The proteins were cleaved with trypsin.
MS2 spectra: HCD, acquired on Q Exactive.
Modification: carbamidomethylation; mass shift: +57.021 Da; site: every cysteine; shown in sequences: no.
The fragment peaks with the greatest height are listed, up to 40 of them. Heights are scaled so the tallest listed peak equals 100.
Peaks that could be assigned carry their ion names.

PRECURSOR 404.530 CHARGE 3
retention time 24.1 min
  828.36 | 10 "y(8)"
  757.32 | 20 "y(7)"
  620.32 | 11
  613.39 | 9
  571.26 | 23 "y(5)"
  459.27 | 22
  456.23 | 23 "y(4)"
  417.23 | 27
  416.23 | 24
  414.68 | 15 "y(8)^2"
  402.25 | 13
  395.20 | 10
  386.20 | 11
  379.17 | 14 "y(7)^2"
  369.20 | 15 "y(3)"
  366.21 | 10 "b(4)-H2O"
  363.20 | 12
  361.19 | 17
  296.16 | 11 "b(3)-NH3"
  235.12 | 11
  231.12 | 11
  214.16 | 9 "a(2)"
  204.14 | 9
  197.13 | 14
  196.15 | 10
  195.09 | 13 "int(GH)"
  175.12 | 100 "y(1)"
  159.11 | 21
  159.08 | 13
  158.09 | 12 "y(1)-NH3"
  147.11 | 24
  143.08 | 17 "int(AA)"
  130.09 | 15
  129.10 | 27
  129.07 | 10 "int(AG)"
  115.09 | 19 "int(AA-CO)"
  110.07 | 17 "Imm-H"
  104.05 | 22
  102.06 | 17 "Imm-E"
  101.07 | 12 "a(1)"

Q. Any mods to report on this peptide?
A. No reportable modification.

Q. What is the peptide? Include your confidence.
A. QLAAAGEDSGHR
Probability: 99%
Other possibilities: nothing close

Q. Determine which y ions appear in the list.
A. y1, y3, y4, y5, y7 and y8.